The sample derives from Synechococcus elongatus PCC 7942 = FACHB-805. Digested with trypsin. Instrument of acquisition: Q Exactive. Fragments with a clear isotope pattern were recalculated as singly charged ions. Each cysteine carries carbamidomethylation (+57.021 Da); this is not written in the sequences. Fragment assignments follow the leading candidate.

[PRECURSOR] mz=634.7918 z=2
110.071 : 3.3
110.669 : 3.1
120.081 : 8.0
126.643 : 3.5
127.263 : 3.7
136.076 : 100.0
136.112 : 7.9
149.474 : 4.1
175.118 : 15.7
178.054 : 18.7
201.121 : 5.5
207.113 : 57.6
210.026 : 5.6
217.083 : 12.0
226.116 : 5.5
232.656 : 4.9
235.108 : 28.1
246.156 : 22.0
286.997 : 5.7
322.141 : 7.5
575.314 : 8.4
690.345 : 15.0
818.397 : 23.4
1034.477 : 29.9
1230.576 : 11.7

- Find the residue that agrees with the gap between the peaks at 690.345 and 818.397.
  That is a gap of 128.052, so it matches glutamine (Q) (residue mass 128.059).

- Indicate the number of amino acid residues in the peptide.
  Residues: 11.

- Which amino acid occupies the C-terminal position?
  Arginine, i.e. R.

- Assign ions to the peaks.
  175.118: y1 +R; 246.156: y2 +A; 575.314: y5 +SLQ[Deamidated]; 690.345: y6 +D; 818.397: y7 +Q; 1034.477: y9 +SE; 235.108: b2 +YA; 322.141: b3 +S; 207.113: a2; 217.083: internal SE; 136.076: immonium Y

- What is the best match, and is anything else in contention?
  YASEQDSLQ[Deamidated]AR
How sure: 0.95